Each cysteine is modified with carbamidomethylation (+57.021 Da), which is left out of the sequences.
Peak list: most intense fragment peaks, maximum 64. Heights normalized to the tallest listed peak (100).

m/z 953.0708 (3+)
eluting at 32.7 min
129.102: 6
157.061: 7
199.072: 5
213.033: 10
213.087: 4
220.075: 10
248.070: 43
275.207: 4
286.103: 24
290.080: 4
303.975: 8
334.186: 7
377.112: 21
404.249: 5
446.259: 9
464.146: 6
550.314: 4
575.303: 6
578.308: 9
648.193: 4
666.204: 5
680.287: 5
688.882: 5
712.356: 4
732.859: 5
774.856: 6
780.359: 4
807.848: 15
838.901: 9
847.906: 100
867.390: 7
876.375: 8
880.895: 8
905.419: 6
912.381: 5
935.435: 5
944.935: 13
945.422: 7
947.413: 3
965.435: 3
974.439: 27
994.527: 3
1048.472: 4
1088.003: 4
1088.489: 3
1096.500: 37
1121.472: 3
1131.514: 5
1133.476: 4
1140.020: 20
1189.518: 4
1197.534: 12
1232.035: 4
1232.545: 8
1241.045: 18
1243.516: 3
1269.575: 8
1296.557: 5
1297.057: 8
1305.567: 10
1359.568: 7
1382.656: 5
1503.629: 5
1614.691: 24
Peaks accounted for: 446.259 is y4; 575.303 is y5 +E; 712.356 is y6 +H; 1133.476 is y9 +CCT; 1359.568 is y11 +PE; 680.287 is y11(2+); 1614.691 is y14 +PGT; 807.848 is y14(2+); 876.375 is y15(2+) +H; 974.439 is y17(2+) +PV; 1096.500 is y19(2+) +PF; 1140.020 is y20(2+) +S; 1197.534 is y21(2+) +N[+0.9840]; 1241.045 is y22(2+) +S; 1305.567 is y23(2+) +E; 248.070 is b2 +SC; 377.112 is b3 +E; 464.146 is b4 +S; 666.204 is b6 +N[+0.9840]S; 1243.516 is b11; 129.102 is y1-H2O; 965.435 is y17-H2O(2+); 1232.035 is y22-H2O(2+); 1296.557 is y23-H2O(2+); 1297.057 is y23-NH3(2+); 648.193 is b6-H2O; 220.075 is a2; 290.080 is int(CE); 334.186 is int(PVH); 578.308 is int(PFPVH); 1232.545 is y22-H2O(2+)+i
Match: SCESN[+0.9840]SPFPVHPGTPECCTHEGLEK
Confidence in the match: 99%
Modifications: deamidation on N5
Chemical formula: C118H177N33O44S3
Theoretical neutral mass: 2856.1789 Da
Precursor mass error: +4.1 ppm
Cleavages seen: 13 of 24
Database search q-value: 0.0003
Protein match: Vitamin D-binding protein (GC, Q3MHN5)
Organism: Bos taurus
Order not fixed by the main ion series: S1-C2, P7-F8, P9-V10, P12-T14, P15-E16, C17-T19, G22-K25

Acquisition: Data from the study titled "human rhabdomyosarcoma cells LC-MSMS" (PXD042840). The origin of the sample is Homo sapiens. The sample: run type: blank. The enzyme used for digestion was trypsin. Data were collected with HCD fragmentation on Q Exactive HF.